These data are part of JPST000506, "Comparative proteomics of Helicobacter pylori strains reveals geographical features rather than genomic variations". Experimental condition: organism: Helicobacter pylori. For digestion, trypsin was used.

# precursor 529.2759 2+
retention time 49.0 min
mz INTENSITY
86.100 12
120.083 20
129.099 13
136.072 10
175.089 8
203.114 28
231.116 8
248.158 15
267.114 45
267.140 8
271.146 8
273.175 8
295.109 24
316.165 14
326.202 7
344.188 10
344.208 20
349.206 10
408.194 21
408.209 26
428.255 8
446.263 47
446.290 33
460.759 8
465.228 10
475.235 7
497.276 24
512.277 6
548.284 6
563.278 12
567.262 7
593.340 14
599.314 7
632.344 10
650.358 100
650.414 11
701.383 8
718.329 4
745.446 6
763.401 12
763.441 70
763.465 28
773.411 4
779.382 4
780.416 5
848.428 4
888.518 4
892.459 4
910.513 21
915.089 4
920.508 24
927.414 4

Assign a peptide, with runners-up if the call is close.
1. M[+15.9949]FLGLEGFK (0.98)

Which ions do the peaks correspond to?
[(650.358, "y6"), (763.441, "y7"), (267.114, "a2"), (295.109, "b2"), (497.276, "precursor-64^2"), (910.513, "y8"), (408.194, "b3"), (120.083, "F immonium"), (593.340, "y5"), (86.100, "L/I immonium"), (632.344, "y6-18"), (465.228, "b4"), (231.116, "b2-64")]

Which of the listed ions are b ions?
b2, b3 and b4.

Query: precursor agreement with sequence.
Calc. m/z 529.2730, error +5.5 ppm.